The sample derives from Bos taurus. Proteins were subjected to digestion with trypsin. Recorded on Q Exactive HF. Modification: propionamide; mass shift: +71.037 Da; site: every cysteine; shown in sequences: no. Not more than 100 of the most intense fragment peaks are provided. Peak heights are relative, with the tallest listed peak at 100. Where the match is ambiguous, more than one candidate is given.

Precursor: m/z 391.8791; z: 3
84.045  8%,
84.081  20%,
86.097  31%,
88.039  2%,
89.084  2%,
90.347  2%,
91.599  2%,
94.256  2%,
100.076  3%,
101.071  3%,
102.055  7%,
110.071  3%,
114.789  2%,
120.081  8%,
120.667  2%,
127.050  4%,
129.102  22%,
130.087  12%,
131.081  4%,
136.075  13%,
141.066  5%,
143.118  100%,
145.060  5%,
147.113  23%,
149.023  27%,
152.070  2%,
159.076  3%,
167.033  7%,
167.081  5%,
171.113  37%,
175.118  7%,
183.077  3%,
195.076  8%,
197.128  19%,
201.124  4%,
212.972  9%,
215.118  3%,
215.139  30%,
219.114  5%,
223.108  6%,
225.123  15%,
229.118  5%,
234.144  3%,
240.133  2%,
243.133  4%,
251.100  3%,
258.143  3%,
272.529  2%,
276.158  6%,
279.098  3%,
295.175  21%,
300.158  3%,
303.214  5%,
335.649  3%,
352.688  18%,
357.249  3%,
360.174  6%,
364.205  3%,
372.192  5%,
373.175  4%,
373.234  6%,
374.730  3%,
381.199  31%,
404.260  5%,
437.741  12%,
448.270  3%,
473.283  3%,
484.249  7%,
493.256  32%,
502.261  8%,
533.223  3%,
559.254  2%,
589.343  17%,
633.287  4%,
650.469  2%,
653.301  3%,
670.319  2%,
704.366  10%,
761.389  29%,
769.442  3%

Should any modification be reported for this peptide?
Yes, deamidation on N6.

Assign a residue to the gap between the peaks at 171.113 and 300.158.
The gap equals 129.045 and corresponds to glutamate (E), which has a residue mass of 129.043.

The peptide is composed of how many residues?
11 residues.

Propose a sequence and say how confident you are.
AVELGN[Deamidated]GQTRK 0.99

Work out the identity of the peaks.
ion	m/z
y1	147.113
y2	303.214
y3	404.260
y5	589.343
y5++	295.175
y6	704.366
y6++	352.688
y7	761.389
y7++	381.199
y8++	437.741
y9++	502.261
b2	171.113
b3	300.158
y1-H2O	129.102
y1-NH3	130.087
y7-H2O++	372.192
y9-H2O++	493.256
a2	143.118
internal VE-CO	201.124
internal EL-CO	215.139
internal EL-H2O	225.123
internal VE	229.118
internal EL	243.133
immonium E-H2O	84.045
immonium K-NH3	84.081
immonium L/I	86.097
immonium Q	101.071
immonium E	102.055

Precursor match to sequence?
The theoretical value, m/z 391.8789, yields a relative error of +0.4 ppm.

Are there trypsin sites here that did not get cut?
Missed sites: 1, after R10.

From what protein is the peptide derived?
Fumarylacetoacetase (FAH, A5PKH3), residues 372 to 382.